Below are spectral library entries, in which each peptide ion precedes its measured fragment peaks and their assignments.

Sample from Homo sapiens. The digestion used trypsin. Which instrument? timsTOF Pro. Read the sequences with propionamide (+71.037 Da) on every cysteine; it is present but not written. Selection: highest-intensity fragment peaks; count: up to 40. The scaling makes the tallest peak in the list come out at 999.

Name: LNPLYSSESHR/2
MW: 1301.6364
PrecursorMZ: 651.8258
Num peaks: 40
308.167 59
333.155 51
399.210 80 y3
435.746 53
520.251 75
537.787 60
538.261 613 y9^2+
543.252 72
557.258 52
577.306 53
594.835 74
595.286 49 y10^2+
595.331 87
595.795 130
603.336 999
608.289 103
612.334 49
612.354 87
615.249 60
615.288 154 y5
625.295 84
636.351 53
642.277 59
643.821 198
659.303 50
702.319 435 y6
709.394 49
745.382 78
796.431 206
806.422 49
865.381 755 y7
912.454 60
962.514 195
963.503 92
978.468 196 y8
1032.509 80
1075.514 285 y9
1089.512 117
1094.516 199
1165.545 202
Assignment confidence: confident, 99%